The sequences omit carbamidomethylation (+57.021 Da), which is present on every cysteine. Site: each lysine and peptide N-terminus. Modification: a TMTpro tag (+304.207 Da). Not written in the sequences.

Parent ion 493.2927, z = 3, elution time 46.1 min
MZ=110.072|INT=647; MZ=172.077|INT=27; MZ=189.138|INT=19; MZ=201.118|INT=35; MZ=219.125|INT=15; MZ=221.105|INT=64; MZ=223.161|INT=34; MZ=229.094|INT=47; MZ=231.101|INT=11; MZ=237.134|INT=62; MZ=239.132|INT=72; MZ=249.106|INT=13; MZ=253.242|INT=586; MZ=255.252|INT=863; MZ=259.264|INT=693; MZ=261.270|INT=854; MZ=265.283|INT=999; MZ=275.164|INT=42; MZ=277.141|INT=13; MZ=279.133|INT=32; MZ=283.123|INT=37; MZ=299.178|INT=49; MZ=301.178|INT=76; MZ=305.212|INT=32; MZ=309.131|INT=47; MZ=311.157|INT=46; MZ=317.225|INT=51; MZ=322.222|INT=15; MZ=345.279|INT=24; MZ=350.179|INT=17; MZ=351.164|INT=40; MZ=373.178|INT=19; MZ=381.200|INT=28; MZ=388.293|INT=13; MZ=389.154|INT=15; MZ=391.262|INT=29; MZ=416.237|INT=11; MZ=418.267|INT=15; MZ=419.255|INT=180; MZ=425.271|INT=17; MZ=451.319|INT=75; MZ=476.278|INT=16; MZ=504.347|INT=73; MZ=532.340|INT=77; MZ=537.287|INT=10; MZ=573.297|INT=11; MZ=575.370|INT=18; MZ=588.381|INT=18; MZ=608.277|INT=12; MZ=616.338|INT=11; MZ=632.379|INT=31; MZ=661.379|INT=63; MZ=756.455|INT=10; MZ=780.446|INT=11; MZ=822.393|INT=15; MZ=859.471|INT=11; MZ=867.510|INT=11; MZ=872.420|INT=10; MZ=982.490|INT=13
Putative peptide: NLETQHK
How sure: very likely, 95%
PTMs: only the fixed ones
Calculated monoisotopic mass: 1476.8546 Da
Explained intensity: 19%
Neutral mass: 1476.856 Da
Order not shown by the fragments: T4-Q5
Assignments: 110.07 = imm(H), 419.26 = b1+, 532.34 = b2+, 451.32 = y1+, 504.35 = a2+, 661.38 = b3+, 305.21 = intact tag, 391.26 = a1+, 588.38 = y2+

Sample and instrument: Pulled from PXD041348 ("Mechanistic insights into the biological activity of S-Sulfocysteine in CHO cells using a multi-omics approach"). The material is from Cricetulus griseus. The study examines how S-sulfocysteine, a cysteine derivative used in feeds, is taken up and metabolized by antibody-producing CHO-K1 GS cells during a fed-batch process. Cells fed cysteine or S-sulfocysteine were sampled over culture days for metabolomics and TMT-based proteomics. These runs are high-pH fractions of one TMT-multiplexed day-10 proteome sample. Peptides were generated by digestion with trypsin. The measurements were made on timsTOF Pro.